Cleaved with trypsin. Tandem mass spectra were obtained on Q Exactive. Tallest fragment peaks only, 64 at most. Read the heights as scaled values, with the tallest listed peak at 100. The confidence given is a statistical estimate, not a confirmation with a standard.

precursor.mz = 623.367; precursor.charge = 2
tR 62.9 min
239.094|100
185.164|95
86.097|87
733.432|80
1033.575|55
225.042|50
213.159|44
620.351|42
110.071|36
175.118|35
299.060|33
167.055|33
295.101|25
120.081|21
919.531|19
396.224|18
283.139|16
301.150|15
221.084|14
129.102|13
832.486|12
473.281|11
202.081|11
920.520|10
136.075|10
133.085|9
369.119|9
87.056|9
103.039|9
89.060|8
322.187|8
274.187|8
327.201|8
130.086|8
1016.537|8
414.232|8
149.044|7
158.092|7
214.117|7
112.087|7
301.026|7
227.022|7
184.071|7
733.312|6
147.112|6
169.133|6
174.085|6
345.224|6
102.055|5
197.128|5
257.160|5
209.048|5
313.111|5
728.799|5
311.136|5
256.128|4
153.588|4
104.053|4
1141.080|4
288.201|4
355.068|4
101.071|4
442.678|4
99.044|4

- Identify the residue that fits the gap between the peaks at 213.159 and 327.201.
  The peaks are 114.042 apart, matching asparagine (N) with residue mass 114.043.

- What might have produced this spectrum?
  LVNSVLFQAVR (confidence 0.99)

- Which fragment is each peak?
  {"86.10": "immonium L/I", "87.06": "immonium N", "101.07": "immonium Q", "112.09": "immonium R-NH3", "120.08": "immonium F", "158.09": "y(1)-NH3", "174.09": "internal NS-CO", "175.12": "y(1)", "184.07": "internal NS-H2O", "185.16": "a(2)", "202.08": "internal NS", "213.16": "b(2)", "214.12": "internal VN", "257.16": "y(2)-NH3", "274.19": "y(2)", "283.14": "internal VNS-H2O", "301.15": "internal VNS", "327.20": "b(3)", "345.22": "y(3)", "396.22": "b(4)-H2O", "414.23": "b(4)", "473.28": "y(4)", "620.35": "y(5)", "733.43": "y(6)", "919.53": "y(8)", "1033.58": "y(9)"}

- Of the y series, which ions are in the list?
  y1, y2, y3, y4, y5, y6, y8 and y9.

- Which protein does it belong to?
  protein-secreting ATPase (gspE, A0A0K2GD48), residues 228 to 238.

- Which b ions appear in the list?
  b2, b3 and b4.

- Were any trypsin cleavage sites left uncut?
  No.